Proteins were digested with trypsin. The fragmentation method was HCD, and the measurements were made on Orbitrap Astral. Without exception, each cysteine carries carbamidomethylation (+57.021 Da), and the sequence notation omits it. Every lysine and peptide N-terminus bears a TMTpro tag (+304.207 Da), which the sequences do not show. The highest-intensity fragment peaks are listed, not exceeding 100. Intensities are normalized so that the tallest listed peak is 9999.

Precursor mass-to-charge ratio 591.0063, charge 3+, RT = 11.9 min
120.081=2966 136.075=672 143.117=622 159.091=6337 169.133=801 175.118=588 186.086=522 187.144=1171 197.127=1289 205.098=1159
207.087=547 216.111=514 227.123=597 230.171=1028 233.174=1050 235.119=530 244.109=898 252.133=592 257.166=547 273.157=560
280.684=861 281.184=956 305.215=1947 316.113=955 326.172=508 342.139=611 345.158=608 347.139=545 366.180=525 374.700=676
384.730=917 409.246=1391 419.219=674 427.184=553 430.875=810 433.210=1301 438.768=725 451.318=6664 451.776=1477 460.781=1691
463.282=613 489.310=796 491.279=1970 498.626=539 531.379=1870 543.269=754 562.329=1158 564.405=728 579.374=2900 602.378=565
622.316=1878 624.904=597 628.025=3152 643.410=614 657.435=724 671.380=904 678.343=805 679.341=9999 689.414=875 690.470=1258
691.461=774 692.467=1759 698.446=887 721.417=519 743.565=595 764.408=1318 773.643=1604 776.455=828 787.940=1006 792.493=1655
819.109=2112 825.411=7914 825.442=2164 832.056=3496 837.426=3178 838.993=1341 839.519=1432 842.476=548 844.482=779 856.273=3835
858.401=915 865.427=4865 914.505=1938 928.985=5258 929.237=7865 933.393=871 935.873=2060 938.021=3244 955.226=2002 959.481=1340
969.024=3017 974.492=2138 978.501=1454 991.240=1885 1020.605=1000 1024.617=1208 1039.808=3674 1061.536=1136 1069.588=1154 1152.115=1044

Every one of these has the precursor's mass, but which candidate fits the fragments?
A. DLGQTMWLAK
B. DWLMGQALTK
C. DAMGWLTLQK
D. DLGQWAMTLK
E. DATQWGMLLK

Select C (DAMGWLTLQK). Counting the matched b and y ions gives 1 for A, 1 for B, 8 for C, 2 for D and 3 for E.

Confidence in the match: 99%
Assigned peaks:
m/z 451.318: y1 +K
m/z 579.374: y2 +Q
m/z 692.467: y3 +L
m/z 491.279: b2 +DA
m/z 622.316: b3 +M
m/z 679.341: b4 +G
m/z 865.427: b5 +W
m/z 978.501: b6 +L
m/z 1061.536: b7-H2O
m/z 463.282: a2
m/z 837.426: a5
m/z 159.091: imm. W
m/z 305.215: tag ion